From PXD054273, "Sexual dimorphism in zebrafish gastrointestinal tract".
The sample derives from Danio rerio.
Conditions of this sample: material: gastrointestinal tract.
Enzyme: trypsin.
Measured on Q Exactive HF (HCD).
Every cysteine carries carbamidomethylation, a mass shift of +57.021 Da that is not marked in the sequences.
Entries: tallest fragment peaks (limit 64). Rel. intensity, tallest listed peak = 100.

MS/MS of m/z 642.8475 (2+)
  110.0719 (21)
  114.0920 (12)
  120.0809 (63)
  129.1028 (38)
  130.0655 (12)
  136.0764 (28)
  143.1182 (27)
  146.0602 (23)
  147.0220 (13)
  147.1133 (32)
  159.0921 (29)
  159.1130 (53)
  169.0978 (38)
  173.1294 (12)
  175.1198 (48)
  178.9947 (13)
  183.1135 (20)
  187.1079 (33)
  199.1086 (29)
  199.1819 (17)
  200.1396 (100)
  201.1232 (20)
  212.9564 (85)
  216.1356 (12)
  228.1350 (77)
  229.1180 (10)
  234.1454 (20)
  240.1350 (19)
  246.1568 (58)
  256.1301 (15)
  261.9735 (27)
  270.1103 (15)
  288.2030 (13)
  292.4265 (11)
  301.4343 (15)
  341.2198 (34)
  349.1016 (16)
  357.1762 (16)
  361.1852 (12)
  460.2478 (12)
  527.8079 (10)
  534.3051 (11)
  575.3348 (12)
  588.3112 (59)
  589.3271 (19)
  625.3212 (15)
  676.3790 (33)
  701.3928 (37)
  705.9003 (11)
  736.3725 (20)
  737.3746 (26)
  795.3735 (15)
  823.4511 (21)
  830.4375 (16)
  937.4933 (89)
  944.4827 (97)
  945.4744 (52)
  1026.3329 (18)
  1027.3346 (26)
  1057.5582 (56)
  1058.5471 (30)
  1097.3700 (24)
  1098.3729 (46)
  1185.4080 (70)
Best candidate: NLINELGAVDAR, high
Mods: none
Precursor mass error: -2.3 ppm
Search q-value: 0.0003
Source protein: Something about silencing protein 10 (utp3, Q66I02)
Protein's organism: Danio rerio
Precursor neutral mass: 1283.680 Da
Residues the ladder does not order: N1-L2, G7-A8
Fragment ions:
  110.0719 (21) (unknown)
  114.0920 (12) (unknown)
  120.0809 (63) (unknown)
  129.1028 (38) (unknown)
  130.0655 (12) (unknown)
  136.0764 (28) (unknown)
  143.1182 (27) (unknown)
  146.0602 (23) (unknown)
  147.0220 (13) (unknown)
  147.1133 (32) (unknown)
  159.0921 (29) (unknown)
  159.1130 (53) (unknown)
  169.0978 (38) (unknown)
  173.1294 (12) (unknown)
  175.1198 (48) (y1)
  178.9947 (13) (unknown)
  183.1135 (20) (unknown)
  187.1079 (33) (unknown)
  199.1086 (29) (unknown)
  199.1819 (17) (unknown)
  200.1396 (100) (a2)
  201.1232 (20) (unknown)
  212.9564 (85) (unknown)
  216.1356 (12) (unknown)
  228.1350 (77) (b2)
  229.1180 (10) (unknown)
  234.1454 (20) (unknown)
  240.1350 (19) (unknown)
  246.1568 (58) (y2)
  256.1301 (15) (unknown)
  261.9735 (27) (unknown)
  270.1103 (15) (unknown)
  288.2030 (13) (unknown)
  292.4265 (11) (unknown)
  301.4343 (15) (unknown)
  341.2198 (34) (b3)
  349.1016 (16) (unknown)
  357.1762 (16) (internal INE)
  361.1852 (12) (y3)
  460.2478 (12) (y4)
  527.8079 (10) (unknown)
  534.3051 (11) (unknown)
  575.3348 (12) (unknown)
  588.3112 (59) (y6)
  589.3271 (19) (unknown)
  625.3212 (15) (unknown)
  676.3790 (33) (unknown)
  701.3928 (37) (y7)
  705.9003 (11) (unknown)
  736.3725 (20) (unknown)
  737.3746 (26) (unknown)
  795.3735 (15) (unknown)
  823.4511 (21) (unknown)
  830.4375 (16) (y8)
  937.4933 (89) (unknown)
  944.4827 (97) (y9)
  945.4744 (52) (unknown)
  1026.3329 (18) (unknown)
  1027.3346 (26) (unknown)
  1057.5582 (56) (y10)
  1058.5471 (30) (unknown)
  1097.3700 (24) (unknown)
  1098.3729 (46) (unknown)
  1185.4080 (70) (unknown)